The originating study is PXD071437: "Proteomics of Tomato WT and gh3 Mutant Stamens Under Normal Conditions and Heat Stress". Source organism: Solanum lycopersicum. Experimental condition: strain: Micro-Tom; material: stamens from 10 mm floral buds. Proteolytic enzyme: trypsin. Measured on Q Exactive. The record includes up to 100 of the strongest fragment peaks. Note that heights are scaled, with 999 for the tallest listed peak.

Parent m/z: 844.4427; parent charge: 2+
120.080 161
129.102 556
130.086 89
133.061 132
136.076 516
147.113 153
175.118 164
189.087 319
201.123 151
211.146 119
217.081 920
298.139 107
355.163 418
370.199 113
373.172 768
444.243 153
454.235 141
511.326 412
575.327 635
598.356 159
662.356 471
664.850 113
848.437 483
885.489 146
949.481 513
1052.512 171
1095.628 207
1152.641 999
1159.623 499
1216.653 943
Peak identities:
- y1 +K, 147.113
- y5, 575.327
- y6 +S, 662.356
- y7 +W, 848.437
- y8 +T, 949.481
- y10 +PL, 1159.623
- y11 +G, 1216.653
- b2 +SE, 217.081
- b4 +VG, 373.172
- y1-H2O, 129.102
- y1-NH3, 130.086
- y2-NH3, 201.123
- y5-CH4SO, 511.326
- y6-CH4SO, 598.356
- y8-CH4SO, 885.489
- y10-CH4SO, 1095.628
- y11-CH4SO, 1152.641
- b3-H2O, 298.139
- b4-H2O, 355.163
- b5-H2O, 454.235
- a2, 189.087
- int(PL), 211.146
Assignment: SEVGVGPLTWSPM[+15.9949]LAK
Probability correct: 99%
Modified residues: oxidation on M13; Chemical formula: C76H122N18O23S; Monoisotopic mass: 1686.8651 Da; Precursor error: +3.4 ppm; Organism: Solanum lycopersicum; Residues the ladder does not order: S1-E2, V3-G4, P7-L8, P12-A15